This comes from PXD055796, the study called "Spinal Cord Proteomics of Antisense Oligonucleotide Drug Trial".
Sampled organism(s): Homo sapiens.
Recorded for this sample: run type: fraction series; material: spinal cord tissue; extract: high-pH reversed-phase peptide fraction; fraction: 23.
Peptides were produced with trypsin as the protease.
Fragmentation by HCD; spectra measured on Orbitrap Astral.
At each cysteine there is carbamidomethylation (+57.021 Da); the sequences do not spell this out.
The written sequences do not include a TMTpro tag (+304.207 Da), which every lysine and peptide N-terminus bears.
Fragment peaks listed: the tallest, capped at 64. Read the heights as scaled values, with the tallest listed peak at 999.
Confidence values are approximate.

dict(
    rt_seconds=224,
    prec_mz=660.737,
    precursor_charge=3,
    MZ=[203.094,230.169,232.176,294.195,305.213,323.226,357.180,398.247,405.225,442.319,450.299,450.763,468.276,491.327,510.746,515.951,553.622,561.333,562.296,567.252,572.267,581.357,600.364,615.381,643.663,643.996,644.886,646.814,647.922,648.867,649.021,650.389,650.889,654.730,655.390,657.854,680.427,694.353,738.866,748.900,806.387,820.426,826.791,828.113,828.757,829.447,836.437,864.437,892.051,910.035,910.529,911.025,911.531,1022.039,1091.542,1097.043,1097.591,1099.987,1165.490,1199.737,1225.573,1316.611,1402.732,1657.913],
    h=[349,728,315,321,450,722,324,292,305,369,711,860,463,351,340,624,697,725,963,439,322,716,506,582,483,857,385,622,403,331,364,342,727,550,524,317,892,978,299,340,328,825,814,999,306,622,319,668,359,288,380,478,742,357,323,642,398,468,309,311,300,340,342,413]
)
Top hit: YIVTGSGDKK, secure
Modifications: only the fixed ones; Bonds covered: 5 of 9; Order not shown by the fragments: G5-D8
Fragment ions: {"b3": 680.427, "y7++": 650.889, "b2": 581.357, "prec-H2O+++": 654.730, "y6++": 600.364, "b1": 468.276, "intact tag": 305.213, "b8": 1097.591, "y2++": 442.319, "y6": 1199.737}